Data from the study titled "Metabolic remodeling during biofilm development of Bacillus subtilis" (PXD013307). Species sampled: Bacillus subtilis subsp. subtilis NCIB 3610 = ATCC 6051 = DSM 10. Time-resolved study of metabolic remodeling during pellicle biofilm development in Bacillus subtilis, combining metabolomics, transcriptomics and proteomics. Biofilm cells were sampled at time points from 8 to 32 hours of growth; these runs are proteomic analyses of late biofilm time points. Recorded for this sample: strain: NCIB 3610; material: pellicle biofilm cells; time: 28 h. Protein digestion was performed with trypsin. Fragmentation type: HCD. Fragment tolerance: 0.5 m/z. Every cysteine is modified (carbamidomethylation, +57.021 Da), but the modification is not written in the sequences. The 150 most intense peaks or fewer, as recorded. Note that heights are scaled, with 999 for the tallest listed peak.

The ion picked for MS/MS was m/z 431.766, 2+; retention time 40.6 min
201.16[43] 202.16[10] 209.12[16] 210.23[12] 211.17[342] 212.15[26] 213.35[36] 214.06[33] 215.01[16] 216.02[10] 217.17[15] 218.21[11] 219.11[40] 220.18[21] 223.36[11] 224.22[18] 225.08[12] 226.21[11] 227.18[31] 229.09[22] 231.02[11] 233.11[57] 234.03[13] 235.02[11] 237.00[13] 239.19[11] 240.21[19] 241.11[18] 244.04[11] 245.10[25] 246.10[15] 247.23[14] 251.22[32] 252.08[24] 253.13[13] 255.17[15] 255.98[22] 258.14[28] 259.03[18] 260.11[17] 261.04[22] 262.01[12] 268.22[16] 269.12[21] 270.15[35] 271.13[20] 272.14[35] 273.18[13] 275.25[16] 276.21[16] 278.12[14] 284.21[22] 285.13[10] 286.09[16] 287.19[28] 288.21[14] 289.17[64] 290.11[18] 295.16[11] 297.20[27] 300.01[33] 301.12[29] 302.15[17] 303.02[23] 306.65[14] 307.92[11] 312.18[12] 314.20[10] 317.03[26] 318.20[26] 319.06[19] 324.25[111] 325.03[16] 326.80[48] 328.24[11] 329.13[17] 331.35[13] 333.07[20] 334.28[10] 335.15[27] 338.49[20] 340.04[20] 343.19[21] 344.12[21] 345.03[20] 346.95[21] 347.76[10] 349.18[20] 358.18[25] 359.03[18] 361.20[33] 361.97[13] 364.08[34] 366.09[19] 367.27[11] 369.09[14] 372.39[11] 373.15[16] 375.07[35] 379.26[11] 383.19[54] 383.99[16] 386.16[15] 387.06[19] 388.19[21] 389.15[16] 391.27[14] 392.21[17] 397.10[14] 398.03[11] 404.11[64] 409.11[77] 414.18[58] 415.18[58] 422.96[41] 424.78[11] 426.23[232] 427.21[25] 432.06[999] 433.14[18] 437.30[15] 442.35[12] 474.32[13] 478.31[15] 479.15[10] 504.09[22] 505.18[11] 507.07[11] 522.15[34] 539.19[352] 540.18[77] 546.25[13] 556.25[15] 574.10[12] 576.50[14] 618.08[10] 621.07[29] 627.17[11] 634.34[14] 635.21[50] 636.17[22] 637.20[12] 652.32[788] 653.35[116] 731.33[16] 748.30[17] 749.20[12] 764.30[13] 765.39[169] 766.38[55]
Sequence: PIIIHNR
How sure: secure
Elemental formula: C39H67N13O9 | Intensity explained: 39% | Bonds covered: 5 of 6 | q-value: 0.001 | Protein match: Uncharacterized metal-dependent hydrolase YabD (yabD, P37545) | Position in protein: 124-130 | Protein's organism: Bacillus subtilis | Observed mass: 861.517 Da | Residues whose order the peaks leave open: N6-R7
Identified fragments: y2 (289.17) | y3 (426.23) | y4 (539.19) | y5 (652.32) | y6 (765.39) | b2 (211.17) | b3 (324.25) | y3-NH3 (409.11) | y3 13C (427.21) | y4 13C (540.18) | y5 13C (653.35) | y6 13C (766.38)